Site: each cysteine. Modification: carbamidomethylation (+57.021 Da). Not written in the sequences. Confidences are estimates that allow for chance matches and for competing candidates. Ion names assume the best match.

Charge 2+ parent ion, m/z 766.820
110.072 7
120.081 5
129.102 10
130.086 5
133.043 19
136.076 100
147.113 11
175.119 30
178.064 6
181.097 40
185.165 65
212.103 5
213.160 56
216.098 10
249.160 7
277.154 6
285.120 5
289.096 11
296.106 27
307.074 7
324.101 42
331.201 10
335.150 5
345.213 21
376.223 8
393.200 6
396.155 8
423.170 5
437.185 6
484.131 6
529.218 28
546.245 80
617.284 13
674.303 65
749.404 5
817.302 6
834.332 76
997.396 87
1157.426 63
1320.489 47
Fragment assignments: 175.119 y1 | 335.150 y2 | 546.245 y4 | 617.284 y5 | 674.303 y6 | 834.332 y7 | 997.396 y8 | 1157.426 y9 | 1320.489 y10 | 213.160 b2 | 376.223 b3 | 529.218 y4-NH3 | 817.302 y7-NH3 | 185.165 a2 | 212.103 PN internal | 249.160 LY-CO internal | 277.154 LY internal | 289.096 CGA internal | 296.106 YC-CO internal | 324.101 YC internal | 437.185 LYC internal | 484.131 CYC internal | 133.043 Imm-C(cam) | 136.076 Imm-Y
Putative peptide: VLYCYCGAPNCR
Estimated probability: 90%
Calculated mass: 1531.6370 Da
Intensity explained: 84%
Backbone bonds with an ion: 9 of 11
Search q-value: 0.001
Precursor neutral mass: 1531.625 Da
Stretches of unproven order: V1-L2, P9-N10

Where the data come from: The study's record names Spodoptera frugiperda and Trichoplusia ni. Recorded for this sample: strain: Sf21; material: cells; extract: tryptic peptides, high pH reversed-phase prefractionated; method: MaxQuant Andromeda peak list, HCD FTMS. The digest was prepared with trypsin. The software merged each recognised isotope cluster into one peak at charge 1.